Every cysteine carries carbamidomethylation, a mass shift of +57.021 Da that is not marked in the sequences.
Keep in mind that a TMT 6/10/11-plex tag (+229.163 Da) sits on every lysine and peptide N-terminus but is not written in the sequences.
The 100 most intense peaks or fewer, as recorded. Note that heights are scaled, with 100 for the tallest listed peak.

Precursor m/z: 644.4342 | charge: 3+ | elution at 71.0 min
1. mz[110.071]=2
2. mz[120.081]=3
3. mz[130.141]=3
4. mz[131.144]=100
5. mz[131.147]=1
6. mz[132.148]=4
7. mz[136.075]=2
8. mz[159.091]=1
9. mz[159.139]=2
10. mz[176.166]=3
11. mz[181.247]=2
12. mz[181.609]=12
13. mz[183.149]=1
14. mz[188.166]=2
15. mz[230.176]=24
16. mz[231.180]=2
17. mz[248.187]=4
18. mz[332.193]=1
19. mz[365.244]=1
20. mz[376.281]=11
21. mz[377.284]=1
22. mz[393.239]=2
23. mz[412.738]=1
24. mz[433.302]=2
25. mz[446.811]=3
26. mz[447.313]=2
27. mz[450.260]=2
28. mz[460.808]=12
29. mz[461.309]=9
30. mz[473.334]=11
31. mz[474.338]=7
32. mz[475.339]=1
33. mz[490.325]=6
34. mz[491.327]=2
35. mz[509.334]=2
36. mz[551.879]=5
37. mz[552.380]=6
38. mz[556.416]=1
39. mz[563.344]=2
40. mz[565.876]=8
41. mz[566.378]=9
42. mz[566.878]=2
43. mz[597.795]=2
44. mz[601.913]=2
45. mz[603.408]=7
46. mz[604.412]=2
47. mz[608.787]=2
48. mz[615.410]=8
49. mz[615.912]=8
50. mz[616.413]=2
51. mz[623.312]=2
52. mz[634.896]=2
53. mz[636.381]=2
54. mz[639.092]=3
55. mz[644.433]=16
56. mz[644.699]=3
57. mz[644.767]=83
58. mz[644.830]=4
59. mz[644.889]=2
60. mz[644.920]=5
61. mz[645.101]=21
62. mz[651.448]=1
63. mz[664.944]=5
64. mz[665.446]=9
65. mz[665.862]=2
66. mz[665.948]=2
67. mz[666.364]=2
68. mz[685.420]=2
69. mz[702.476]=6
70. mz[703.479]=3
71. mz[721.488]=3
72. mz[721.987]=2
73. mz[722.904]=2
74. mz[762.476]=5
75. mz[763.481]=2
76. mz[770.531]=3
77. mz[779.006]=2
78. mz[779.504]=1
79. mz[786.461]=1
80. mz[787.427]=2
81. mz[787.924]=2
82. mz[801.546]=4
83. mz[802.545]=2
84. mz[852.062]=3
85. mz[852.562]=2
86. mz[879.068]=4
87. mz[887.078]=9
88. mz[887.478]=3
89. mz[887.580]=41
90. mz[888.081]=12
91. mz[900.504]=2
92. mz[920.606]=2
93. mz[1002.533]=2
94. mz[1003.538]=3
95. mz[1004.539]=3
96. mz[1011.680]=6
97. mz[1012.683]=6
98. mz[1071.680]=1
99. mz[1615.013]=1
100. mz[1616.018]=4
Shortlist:
1. YGLKPIVVINK (confidence 99%)
Calculated mass: 1930.2588 Da
Error: +11.4 ppm
Share of listed intensity explained: 42%
Cleavages seen: 10 of 10
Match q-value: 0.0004
From protein: Large ribosomal subunit assembly factor BipA (bipA, P0A3B3)
Position in protein: 119-129
Organism: Escherichia coli
Observed mass: 1930.281 Da
Peptide ends: one end was not made by the enzyme
Ions assigned: reporter ion 130.14, reporter ion 131.14, reporter ion 131.15, reporter ion isotope 132.15, imm. Y 136.08, a1 365.24, y1 376.28, y1 isotope 377.28, b1 393.24, b2 450.26, b4++ 460.81, b4++ isotope 461.31, y2 490.33, y2 isotope 491.33, b5++ 509.33, b3 563.34, b6++ 565.88, b6++ isotope 566.38, b6++ 2nd isotope 566.88, y3 603.41, y3 isotope 604.41, b7++ 615.41, b7++ isotope 615.91, b7++ 2nd isotope 616.41, parent+++ 644.43, b8++ 664.94, y4 702.48, y4 isotope 703.48, b9++ 721.49, b9++ isotope 721.99, y5 801.55, y5 isotope 802.55, b4 920.61, y7 1011.68, y7 isotope 1012.68

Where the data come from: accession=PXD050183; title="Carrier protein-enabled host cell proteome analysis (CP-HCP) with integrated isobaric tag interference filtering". Species of origin: Escherichia coli. Recorded for this sample: strain: DH5-alpha; material: cell lysate digest; medium: LB broth. Enzymatic digestion was performed using trypsin. Setup: Orbitrap Fusion, HCD.